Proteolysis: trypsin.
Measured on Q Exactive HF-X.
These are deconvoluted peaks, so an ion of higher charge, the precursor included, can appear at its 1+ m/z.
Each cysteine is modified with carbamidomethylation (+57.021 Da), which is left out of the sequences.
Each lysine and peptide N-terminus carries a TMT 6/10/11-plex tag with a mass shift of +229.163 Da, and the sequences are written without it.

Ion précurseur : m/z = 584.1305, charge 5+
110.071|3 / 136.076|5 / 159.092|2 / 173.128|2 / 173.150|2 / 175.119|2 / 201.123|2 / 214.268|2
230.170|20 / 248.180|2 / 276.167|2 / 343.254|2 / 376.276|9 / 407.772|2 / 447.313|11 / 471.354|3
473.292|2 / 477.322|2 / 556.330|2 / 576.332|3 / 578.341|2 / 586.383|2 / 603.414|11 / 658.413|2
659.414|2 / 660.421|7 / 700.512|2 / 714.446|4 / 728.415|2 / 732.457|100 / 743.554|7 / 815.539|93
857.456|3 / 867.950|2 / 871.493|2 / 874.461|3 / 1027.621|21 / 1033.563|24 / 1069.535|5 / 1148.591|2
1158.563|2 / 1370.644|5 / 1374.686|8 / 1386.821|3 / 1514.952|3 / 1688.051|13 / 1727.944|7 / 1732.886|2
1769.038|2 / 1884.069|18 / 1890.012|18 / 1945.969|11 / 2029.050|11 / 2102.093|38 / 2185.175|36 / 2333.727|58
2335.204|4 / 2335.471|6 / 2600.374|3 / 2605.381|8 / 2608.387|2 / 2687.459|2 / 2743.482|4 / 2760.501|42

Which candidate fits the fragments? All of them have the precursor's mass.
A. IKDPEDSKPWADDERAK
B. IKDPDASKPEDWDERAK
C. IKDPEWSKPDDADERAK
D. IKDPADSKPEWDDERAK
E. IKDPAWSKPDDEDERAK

B; IKDPDASKPEDWDERAK.

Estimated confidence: 99%
Assignments: 376.276 [y1 +K]; 447.313 [y2 +A]; 603.414 [y3 +R]; 732.457 [y4 +E]; 1033.563 [y6 +WD]; 1148.591 [y7 +D]; 1374.686 [y9 +PE]; 1890.012 [y12 +ASK]; 2102.093 [y14 +PD]; 343.254 [b1 +I]; 700.512 [b2 +K]; 815.539 [b3 +D]; 1027.621 [b5 +PD]; 1769.038 [b10]; 1884.069 [b11 +D]; 2185.175 [b13 +WD]; 586.383 [y3-NH3]; 714.446 [y4-H2O]; 473.292 [KD internal]; 728.415 [PDASK internal]; 159.092 [imm W]; 230.170 [intact tag]